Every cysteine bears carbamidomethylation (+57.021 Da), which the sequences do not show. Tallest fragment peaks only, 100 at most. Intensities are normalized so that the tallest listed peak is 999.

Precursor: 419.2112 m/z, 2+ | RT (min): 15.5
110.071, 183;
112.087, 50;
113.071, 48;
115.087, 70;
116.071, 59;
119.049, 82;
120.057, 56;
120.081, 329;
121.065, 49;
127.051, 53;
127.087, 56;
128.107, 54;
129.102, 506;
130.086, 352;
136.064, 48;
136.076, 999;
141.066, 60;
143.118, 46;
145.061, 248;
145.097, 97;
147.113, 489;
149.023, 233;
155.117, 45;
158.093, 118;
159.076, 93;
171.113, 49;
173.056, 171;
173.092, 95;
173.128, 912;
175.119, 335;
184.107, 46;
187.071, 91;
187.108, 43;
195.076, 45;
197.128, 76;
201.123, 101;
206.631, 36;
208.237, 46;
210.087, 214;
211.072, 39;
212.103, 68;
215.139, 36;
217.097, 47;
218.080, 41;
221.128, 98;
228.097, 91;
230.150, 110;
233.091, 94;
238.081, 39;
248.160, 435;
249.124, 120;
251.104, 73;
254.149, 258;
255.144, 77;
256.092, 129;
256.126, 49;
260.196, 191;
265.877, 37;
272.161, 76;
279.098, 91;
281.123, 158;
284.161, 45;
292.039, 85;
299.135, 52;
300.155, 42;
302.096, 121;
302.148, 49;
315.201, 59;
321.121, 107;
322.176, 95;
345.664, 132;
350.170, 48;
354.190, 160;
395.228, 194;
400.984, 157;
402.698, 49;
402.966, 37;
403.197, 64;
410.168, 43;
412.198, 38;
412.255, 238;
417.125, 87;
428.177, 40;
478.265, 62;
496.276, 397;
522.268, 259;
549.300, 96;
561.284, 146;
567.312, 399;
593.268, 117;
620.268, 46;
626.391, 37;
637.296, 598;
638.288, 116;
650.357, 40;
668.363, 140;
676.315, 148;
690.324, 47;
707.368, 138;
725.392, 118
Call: TVDALM(+31.99)R 0.25; else anything else 0.75
Fragment matches: y1 +R at 175.12 | y4 +ALM(+31.99) at 522.27 | y5 +D at 637.30 | b2 +TV at 201.12 | y1-NH3 at 158.09 | y2-NH3 at 321.12 | y5-NH3 at 620.27 | a2 at 173.13 | imm(R-NH3) at 112.09

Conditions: The protein sample was treated with trypsin for digestion. Peptides were fragmented with HCD and the spectra were recorded on Q Exactive.